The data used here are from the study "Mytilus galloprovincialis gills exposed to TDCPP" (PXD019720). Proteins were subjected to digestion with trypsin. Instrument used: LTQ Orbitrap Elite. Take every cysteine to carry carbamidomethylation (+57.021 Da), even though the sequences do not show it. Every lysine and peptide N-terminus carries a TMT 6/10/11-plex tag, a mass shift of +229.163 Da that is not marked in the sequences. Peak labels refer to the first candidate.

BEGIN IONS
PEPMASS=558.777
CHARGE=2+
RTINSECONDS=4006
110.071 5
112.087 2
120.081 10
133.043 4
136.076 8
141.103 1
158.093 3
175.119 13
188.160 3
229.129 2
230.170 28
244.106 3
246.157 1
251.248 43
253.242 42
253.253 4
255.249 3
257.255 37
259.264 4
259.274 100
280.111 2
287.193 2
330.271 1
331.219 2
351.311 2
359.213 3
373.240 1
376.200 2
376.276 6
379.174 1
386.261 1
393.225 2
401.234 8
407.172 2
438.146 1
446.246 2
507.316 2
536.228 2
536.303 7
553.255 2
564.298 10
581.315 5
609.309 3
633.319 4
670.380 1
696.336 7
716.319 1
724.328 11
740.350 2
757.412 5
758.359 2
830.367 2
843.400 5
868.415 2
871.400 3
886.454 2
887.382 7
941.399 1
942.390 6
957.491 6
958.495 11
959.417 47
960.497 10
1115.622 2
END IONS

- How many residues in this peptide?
  7 amino acid residues.

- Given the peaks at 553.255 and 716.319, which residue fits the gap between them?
  Measured gap 163.064 versus residue mass 163.063: a match to tyrosine (Y).

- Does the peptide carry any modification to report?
  Nope.

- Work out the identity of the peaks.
  175.12 → y1 +R
246.16 → y2 +A
393.23 → y3 +F
553.26 → y4 +C
716.32 → y5 +Y
830.37 → y6 +N
287.19 → b1 +G
401.23 → b2 +N
564.30 → b3 +Y
724.33 → b4 +C
871.40 → b5 +F
158.09 → y1-NH3
229.13 → y2-NH3
376.20 → y3-NH3
536.23 → y4-NH3
407.17 → y6-NH3 2+
373.24 → a2
536.30 → a3
696.34 → a4
843.40 → a5
112.09 → Imm-R-NH3
120.08 → Imm-F
133.04 → Imm-C(cam)
136.08 → Imm-Y
230.17 → whole tag

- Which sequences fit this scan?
  GNYCFAR
How sure: firm, 99%

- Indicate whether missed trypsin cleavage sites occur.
  No.

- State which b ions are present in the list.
  b1, b2, b3, b4 and b5.

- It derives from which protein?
  Apextrin C-terminal domain-containing protein (AM593_03994, A0A3L5TR93), residues 129 to 135.